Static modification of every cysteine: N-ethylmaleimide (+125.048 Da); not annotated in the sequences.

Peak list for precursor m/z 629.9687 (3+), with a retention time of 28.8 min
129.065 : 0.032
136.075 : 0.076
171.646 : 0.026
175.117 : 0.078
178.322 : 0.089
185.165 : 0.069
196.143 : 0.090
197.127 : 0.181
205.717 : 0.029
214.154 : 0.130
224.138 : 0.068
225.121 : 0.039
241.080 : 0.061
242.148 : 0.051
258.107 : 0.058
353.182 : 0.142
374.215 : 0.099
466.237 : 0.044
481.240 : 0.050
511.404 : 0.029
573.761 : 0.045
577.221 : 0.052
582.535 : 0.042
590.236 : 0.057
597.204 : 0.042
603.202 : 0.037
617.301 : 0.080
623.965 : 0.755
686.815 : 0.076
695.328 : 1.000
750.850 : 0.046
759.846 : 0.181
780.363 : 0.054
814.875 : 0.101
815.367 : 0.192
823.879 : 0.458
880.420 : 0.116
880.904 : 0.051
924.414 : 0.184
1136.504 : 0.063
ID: QLQEPRPDGSYNEAQR
ID confidence: 99%
Mods: none
Bonds covered: 10 of 15
Protein: BY PROTMAP: gi|472581425|gb|EMS19164.1| COBW domain containing protein 2 [Rhodosporidium toruloides NP11] gi|647395387|emb|CDR36760.1| RHTO0S02e06502g1_1 [Rhodosporidium toruloides] (FGENESH: predicted gene_8.292, A0A0K3CN17)
Taxon: Rhodotorula toruloides
Order not shown by the fragments: P5-R6, P7-D8, G9-S10, N12-E13, A14-Q15
Labelled peaks:
  175.117 y1
  374.215 y3
  617.301 y5
  780.363 y6
  924.414 y8
  1136.504 y10
  695.328 y12²⁺
  759.846 y13²⁺
  823.879 y14²⁺
  880.420 y15²⁺
  242.148 b2
  686.815 y12-NH3²⁺
  750.850 y13-H2O²⁺
  814.875 y14-H2O²⁺
  815.367 y14-NH3²⁺
  224.138 b2-H2O
  225.121 b2-NH3
  353.182 b3-NH3
  481.240 b4-H2O
  214.154 a2
  623.965 precursor-H2O³⁺
  258.107 QE internal
  466.237 PRPD internal
  136.075 imm Y

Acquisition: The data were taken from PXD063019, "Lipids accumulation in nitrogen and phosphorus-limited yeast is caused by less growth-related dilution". Species in the dataset: Yarrowia lipolytica and Rhodotorula toruloides. Experimental condition: strain: IFO0880; material: cells; method: label-free data-dependent acquisition, Orbitrap Fusion Lumos. The enzyme used for digestion was trypsin. Fragmentation = HCD.